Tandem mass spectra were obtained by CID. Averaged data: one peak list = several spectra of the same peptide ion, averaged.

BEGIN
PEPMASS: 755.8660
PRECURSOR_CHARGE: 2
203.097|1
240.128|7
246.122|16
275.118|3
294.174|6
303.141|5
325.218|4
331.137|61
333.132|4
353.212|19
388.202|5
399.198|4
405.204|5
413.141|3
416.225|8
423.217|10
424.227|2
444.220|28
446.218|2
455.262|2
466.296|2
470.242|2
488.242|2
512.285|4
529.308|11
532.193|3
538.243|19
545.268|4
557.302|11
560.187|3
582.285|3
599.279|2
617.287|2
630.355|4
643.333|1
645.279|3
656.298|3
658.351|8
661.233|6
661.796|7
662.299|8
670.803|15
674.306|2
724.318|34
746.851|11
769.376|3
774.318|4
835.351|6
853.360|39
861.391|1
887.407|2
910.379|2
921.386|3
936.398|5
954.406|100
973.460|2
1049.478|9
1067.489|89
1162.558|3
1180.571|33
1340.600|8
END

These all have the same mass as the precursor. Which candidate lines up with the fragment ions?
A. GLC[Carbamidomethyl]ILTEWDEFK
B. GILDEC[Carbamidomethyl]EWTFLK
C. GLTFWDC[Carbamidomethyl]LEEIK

The peptide is GLC[Carbamidomethyl]ILTEWDEFK (A).

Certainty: confident
Fragment matches: {"y7": 954.406, "y8": 1067.489, "b3": 331.137, "y6": 853.360, "y5": 724.318, "y9": 1180.571, "b4": 444.220, "y4": 538.243, "y10 2+": 670.803, "b5": 557.302, "a5": 529.308, "precursor-H2O 2+": 746.851, "y3": 423.217, "y8-H2O": 1049.478, "y10": 1340.600, "b6": 658.351, "a4": 416.225, "y10-H2O 2+ M+1": 662.299, "y10-H2O 2+": 661.796, "y2": 294.174, "y6-H2O": 835.351, "a3": 303.141, "y7-H2O": 936.398, "y3-H2O": 405.204, "a6": 630.355, "y9-H2O": 1162.558, "internal-TEWD": 532.193, "b7-H2O": 769.376, "internal-EWDE": 560.187, "internal-C[Carbamidomethyl]ILT": 488.242, "y3 M+1": 424.227, "b8": 973.460}